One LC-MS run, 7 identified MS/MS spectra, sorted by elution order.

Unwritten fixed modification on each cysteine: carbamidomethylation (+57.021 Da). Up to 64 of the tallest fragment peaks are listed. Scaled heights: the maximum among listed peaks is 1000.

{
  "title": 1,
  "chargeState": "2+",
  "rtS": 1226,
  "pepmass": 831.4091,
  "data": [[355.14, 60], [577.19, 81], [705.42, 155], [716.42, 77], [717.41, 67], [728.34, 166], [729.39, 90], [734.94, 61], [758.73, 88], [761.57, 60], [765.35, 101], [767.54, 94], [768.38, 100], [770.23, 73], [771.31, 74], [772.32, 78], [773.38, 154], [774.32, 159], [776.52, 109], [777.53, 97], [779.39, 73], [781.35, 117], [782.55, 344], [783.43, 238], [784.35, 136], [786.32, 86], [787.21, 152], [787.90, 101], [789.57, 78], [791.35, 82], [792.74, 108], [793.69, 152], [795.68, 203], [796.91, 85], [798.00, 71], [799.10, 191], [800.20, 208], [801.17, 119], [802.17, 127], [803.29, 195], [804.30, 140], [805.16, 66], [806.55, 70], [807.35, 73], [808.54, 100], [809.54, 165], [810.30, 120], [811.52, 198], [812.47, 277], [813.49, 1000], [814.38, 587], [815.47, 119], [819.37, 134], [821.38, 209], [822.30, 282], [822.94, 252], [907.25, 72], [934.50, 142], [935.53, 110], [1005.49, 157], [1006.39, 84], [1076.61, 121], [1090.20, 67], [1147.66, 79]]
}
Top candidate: LDSAGAAAATGAGAGGASASK
Estimated probability: 0.90
Modifications: none
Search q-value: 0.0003
Marked peaks: precursor-H2O^2+ at 822.30 | b10-H2O at 811.52 | b9 at 728.34 | y13 at 1005.49 | y9 at 705.42 | y12 at 934.50 | y14 at 1076.61 | y10 at 776.52 | b9 isotope at 729.39 | y13 isotope at 1006.39 | y7 at 577.19 | y15 at 1147.66

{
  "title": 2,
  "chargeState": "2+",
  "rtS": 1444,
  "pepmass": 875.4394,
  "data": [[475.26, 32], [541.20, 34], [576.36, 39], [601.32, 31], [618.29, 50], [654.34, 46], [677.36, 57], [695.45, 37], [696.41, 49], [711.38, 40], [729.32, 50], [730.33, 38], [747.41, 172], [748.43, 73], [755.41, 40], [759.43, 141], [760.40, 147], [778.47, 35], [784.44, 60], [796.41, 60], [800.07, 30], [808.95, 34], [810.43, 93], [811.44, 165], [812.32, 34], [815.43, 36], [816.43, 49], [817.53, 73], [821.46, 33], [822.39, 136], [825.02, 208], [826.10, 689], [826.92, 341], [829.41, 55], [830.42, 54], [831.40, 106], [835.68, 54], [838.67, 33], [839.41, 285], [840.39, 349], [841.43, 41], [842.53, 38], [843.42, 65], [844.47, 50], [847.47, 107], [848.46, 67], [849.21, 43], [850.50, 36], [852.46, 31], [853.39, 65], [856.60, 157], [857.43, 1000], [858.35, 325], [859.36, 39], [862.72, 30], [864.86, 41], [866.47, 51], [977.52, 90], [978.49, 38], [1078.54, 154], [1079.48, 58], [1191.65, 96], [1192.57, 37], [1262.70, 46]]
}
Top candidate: SAGGAGSALTTQATTGTAAR
Estimated probability: 0.90
Modifications: none
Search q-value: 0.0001
Marked peaks: b11-H2O at 856.60 | y11 at 1078.54 | y12 at 1191.65 | y10 at 977.52 | y11 isotope at 1079.48 | y7 at 677.36 | y13 at 1262.70 | b9-H2O at 654.34 | b10-H2O at 755.41 | y6 at 576.36 | y10 isotope at 978.49 | y12 isotope at 1192.57 | b8-H2O at 541.20 | y5 at 475.26

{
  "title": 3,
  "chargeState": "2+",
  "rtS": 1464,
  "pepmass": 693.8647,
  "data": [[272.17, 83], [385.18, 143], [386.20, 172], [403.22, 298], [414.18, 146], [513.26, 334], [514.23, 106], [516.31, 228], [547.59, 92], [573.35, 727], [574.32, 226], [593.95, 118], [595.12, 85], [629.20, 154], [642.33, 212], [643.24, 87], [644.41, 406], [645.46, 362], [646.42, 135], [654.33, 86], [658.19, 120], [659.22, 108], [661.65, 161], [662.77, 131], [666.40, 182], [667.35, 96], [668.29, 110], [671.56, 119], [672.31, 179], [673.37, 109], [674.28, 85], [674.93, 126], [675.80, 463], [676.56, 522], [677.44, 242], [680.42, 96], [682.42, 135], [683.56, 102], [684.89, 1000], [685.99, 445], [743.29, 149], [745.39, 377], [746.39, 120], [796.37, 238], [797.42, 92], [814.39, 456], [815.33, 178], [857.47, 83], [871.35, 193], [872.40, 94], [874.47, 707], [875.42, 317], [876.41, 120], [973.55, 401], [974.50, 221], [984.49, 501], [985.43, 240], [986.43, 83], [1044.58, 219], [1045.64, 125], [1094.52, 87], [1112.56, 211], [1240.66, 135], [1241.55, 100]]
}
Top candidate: AEAAAVETAGLQQK
Estimated probability: 0.99
Modifications: none
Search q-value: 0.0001
Marked peaks: precursor-H2O^2+ at 684.89 | y5 at 573.35 | y8 at 874.47 | b11 at 984.49 | b9 at 814.39 | y6 at 644.41 | y9 at 973.55 | y7 at 745.39 | b6 at 513.26 | y8 isotope at 875.42 | y3 at 403.22 | b11 isotope at 985.43 | b9-H2O at 796.37 | y4 at 516.31 | y5 isotope at 574.32 | y9 isotope at 974.50 | y10 at 1044.58 | b7 at 642.33 | b12 at 1112.56 | b10 at 871.35 | b9 isotope at 815.33 | a5 or y3-NH3 at 386.20 | b8 at 743.29 | b5 at 414.18 | y3-H2O at 385.18 | b13 at 1240.66 | y10 isotope at 1045.64 | y7 isotope at 746.39 | y12^2+ at 593.95 | b6 isotope at 514.23 | b13 isotope at 1241.55 | b10 isotope at 872.40 | b9-H2O isotope at 797.42 | b7 isotope at 643.24 | b12-H2O at 1094.52 | b3 at 272.17 | y8-NH3 at 857.47

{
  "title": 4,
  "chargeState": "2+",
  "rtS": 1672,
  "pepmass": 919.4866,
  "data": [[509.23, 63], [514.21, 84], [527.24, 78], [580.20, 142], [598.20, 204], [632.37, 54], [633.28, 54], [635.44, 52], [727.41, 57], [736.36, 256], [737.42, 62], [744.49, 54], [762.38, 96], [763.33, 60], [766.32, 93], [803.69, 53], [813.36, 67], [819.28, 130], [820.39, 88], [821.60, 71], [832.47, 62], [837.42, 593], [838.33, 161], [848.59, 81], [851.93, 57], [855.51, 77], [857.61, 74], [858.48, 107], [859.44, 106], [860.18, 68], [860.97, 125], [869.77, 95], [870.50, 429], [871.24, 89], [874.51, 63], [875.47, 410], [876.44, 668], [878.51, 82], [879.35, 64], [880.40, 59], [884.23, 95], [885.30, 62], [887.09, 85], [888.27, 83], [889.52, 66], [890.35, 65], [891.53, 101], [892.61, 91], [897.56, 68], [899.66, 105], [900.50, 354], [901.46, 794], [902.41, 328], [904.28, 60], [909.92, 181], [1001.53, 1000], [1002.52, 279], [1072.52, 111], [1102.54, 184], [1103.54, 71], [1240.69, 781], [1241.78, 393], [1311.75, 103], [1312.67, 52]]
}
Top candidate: GAAAAGGAAPAAPPAPPPAAAGR
Estimated probability: 0.90
Modifications: none
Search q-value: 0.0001
Marked peaks: y11 at 1001.53 | y14 at 1240.69 | b12 at 837.42 | y14 isotope at 1241.78 | y11 isotope at 1002.52 | y8 at 736.36 | b9 at 598.20 | b15 at 1102.54 | b12 isotope at 838.33 | b9-H2O at 580.20 | y12 at 1072.52 | y15 at 1311.75 | b11 at 766.32 | b8 at 527.24 | y21^2+ at 855.51 | b15 isotope at 1103.54 | b8-H2O at 509.23 | y8 isotope at 737.42 | y15 isotope at 1312.67

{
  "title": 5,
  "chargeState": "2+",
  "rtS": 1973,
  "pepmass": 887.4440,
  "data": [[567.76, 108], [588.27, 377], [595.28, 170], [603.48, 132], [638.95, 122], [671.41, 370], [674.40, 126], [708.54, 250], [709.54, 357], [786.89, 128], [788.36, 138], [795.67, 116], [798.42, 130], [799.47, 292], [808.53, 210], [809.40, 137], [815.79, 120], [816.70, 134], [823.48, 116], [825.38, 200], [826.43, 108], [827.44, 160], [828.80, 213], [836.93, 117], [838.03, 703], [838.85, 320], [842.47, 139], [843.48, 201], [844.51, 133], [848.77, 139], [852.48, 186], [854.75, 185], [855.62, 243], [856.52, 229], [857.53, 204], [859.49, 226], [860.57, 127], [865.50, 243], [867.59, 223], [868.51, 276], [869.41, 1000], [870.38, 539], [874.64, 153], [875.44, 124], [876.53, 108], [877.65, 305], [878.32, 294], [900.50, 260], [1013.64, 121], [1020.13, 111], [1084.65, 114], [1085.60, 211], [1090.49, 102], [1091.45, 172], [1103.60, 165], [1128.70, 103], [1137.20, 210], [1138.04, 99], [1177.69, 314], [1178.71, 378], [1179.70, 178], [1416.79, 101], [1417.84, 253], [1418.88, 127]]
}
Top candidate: TTQAQCALTGAPAAVADK
Estimated probability: 0.90
Modifications: only the fixed ones
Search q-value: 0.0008
Marked peaks: y7 at 671.41 | y9 at 799.47 | y10 at 900.50 | b11-H2O at 1085.60 | b11 at 1103.60 | y11 at 1013.64 | y17^2+ at 836.93 | y12 at 1084.65

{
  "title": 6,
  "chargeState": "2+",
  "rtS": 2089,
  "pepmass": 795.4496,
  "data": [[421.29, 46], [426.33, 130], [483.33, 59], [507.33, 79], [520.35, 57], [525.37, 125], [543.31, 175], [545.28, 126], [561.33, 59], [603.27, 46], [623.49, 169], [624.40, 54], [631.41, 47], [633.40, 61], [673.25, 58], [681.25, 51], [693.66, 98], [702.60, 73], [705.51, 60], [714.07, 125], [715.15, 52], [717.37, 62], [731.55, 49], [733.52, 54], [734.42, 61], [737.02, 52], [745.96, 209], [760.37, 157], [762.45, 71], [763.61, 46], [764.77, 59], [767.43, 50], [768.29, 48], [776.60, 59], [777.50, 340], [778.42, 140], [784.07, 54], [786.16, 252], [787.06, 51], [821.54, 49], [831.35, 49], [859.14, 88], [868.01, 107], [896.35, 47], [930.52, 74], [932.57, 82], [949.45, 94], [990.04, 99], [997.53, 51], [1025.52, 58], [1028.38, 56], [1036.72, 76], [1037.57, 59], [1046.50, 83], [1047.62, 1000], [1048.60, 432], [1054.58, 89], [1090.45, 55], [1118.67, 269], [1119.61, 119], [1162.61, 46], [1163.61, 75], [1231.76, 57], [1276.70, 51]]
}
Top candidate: VSTALAPEPVAAPAPAK
Estimated probability: 0.99
Modifications: none
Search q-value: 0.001
Marked peaks: y11 at 1047.62 | y11 isotope at 1048.60 | y12 at 1118.67 | y16^2+ at 745.96 | b6 at 543.31 | b6-H2O at 525.37 | y12 isotope at 1119.61 | y15-H2O^2+ at 693.66 | y10-H2O at 932.57 | b11 at 1036.72 | y15^2+ at 702.60 | b11 isotope at 1037.57 | y5 at 483.33 | y13 at 1231.76 | y9 at 821.54

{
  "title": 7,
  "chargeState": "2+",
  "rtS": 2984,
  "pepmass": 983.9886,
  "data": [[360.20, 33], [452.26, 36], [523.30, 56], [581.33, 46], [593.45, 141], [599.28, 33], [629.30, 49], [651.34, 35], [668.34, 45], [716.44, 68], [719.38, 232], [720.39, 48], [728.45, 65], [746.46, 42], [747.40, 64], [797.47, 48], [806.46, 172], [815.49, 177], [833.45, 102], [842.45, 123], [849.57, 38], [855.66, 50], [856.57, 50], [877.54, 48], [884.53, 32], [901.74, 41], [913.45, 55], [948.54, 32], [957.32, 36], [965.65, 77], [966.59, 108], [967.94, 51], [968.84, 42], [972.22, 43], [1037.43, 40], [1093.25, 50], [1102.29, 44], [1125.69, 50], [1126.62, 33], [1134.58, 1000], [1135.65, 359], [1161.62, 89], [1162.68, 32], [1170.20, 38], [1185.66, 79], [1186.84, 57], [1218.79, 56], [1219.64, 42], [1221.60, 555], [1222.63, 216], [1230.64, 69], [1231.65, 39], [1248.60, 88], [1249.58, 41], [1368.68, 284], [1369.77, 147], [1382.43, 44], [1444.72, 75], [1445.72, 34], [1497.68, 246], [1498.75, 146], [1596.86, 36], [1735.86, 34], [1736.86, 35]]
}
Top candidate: LGVTVEFSPCASPVYQGR
Estimated probability: 0.99
Modifications: only the fixed ones
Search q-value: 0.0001
Marked peaks: y10 at 1134.58 | y11 at 1221.60 | y10 isotope at 1135.65 | y12 at 1368.68 | y13 at 1497.68 | y6 at 719.38 | y11 isotope at 1222.63 | b8-H2O at 815.49 | y7 at 806.46 | y12 isotope at 1369.77 | y13 isotope at 1498.75 | b8 at 833.45 | b11 at 1161.62 | b12 at 1248.60 | b14 at 1444.72 | b12-H2O at 1230.64 | b7-H2O at 728.45 | y4 at 523.30 | y6 isotope at 720.39 | y8 at 877.54 | b6-H2O at 581.33 | b7 at 746.46 | b12 isotope at 1249.58 | y9 at 1037.43 | b12-H2O isotope at 1231.65 | y15^2+ at 849.57 | y14 at 1596.86 | b5-H2O at 452.26 | b16 isotope at 1736.86 | b14 isotope at 1445.72 | b16 at 1735.86 | b6 at 599.28 | y3 at 360.20 | b11 isotope at 1162.68

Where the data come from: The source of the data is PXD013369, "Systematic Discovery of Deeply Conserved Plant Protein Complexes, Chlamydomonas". The sample comes from Chlamydomonas reinhardtii. Recorded for this sample: run type: fraction series; material: whole cells; fraction: 50. Peptides were produced with trypsin as the protease. Precursor fragmentation: CID. Fragment masses are of low resolution, good to about 0.5 m/z.